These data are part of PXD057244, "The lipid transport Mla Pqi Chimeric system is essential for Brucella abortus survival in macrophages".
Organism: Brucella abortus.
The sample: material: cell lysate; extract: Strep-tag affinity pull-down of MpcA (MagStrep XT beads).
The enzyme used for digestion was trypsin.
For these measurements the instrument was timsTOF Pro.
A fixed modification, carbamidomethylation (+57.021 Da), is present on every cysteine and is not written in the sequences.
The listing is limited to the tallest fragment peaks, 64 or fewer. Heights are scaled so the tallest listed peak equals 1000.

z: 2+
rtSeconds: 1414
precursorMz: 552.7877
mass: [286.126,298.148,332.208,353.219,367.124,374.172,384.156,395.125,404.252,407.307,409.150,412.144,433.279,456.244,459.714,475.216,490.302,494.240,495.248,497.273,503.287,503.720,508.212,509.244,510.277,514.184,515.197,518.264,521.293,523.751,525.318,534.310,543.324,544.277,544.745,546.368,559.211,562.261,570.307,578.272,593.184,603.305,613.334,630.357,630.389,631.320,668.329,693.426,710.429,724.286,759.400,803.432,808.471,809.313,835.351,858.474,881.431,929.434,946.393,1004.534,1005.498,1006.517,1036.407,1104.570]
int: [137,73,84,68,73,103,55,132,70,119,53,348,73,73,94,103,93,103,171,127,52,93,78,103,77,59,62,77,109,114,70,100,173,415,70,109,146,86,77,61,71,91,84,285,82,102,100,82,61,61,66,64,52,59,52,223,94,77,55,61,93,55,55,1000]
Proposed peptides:
1. VM[Oxidation]DLSPTGIR | high, 90%
Calculated monoisotopic mass: 1103.5645 Da; Precursor mass error: -3.3 ppm; Matched intensity: 36%; Backbone bonds with an ion: 4 of 9; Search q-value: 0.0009; Protein: Methionine adenosyltransferase (metK, Q57AA5); Location: 366-375; Organism: Brucella abortus; Residues whose order the peaks leave open: D3-L4, P6-R10
Peak identities: b4 (475.216) | y9-H2O 2+ (494.240) | y5-H2O (525.318) | y5 (543.324) | precursor-NH3 2+ (544.277) | b5 (562.261) | y6-NH3 (613.334) | y6 (630.357) | y8 (858.474) | y9 (1005.498) | precursor (1104.570)